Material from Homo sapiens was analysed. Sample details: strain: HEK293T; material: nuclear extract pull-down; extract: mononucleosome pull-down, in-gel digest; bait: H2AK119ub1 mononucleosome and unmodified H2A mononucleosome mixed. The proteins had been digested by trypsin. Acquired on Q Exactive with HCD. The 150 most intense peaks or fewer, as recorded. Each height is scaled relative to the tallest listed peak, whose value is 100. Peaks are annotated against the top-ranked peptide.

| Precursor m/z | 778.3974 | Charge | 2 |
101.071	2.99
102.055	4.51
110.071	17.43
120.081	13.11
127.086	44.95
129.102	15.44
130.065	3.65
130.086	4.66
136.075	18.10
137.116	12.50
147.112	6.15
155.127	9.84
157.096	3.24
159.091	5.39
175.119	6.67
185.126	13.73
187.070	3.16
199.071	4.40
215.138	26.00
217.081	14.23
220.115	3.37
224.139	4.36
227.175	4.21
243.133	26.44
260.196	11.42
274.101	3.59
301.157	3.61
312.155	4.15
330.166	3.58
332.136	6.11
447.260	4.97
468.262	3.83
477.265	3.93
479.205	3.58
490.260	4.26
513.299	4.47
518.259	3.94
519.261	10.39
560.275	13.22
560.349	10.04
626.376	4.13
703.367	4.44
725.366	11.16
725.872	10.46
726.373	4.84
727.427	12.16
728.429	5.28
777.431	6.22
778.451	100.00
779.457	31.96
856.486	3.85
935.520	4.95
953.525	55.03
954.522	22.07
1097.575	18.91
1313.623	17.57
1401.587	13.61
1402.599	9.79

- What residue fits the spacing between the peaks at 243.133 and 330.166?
  The spacing of 87.033 matches serine (S), whose residue mass is 87.032.

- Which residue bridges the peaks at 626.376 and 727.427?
  Gap of 101.051 observed, consistent with residue mass 101.048 for threonine (T).

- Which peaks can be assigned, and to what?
  185.126 y1, 513.299 y4, 626.376 y5, 727.427 y6, 953.525 y8, 477.265 y8++, 1097.575 y10, 243.133 b2, 330.166 b3, 935.520 y8-H2O, 468.262 y8-H2O++, 312.155 b3-H2O, 215.138 a2, 274.101 int. SEG, 102.055 imm(E), 728.429 y6 13C, 954.522 y8 13C

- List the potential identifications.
  LESEGSPETLTNLR[Label:13C(6)15N(4)]
Match probability: 99%